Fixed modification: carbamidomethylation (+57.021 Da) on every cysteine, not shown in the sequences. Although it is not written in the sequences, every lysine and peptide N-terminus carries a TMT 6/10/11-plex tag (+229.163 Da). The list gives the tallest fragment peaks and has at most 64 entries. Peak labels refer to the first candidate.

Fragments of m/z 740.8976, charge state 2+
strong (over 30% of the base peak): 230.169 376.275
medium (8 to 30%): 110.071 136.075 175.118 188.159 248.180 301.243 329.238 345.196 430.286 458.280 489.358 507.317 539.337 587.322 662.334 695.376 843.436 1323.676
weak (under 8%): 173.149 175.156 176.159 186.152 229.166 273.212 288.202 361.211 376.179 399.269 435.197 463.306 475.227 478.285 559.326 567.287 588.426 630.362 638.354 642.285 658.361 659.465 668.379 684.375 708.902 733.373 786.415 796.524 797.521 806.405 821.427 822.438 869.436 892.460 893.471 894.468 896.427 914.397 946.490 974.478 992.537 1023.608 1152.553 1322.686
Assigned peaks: [(376.275, "y1+ +K"), (507.317, "y2+ +M"), (638.354, "y3+ +M"), (695.376, "y4+ +G"), (894.468, "y6+ +AQ"), (1152.553, "y8+ +EE"), (329.238, "b1+ +V"), (458.280, "b2+ +E"), (587.322, "b3+ +E"), (658.361, "b4+ +A"), (786.415, "b5+ +Q"), (843.436, "b6+ +G"), (974.478, "b7+ +M"), (806.405, "y5-NH3+"), (301.243, "a1+"), (430.286, "a2+"), (559.326, "a3+"), (630.362, "a4+"), (230.169, "tag ion")]
Match: VEEAQGMMK (confident)
Elemental formula: C57[13C]8H111N13[15N]2O19S2
Theoretical neutral mass: 1479.7831 Da
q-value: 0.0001
Measured neutral mass: 1479.781 Da

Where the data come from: Organisms in this study: Homo sapiens and Mus musculus. The sample: method: TMT isobaric labelling, high pH reversed-phase fractionation, nanoLC-MS/MS DDA; fraction: fraction 11. Proteins were subjected to digestion with trypsin. The method of fragmentation was HCD.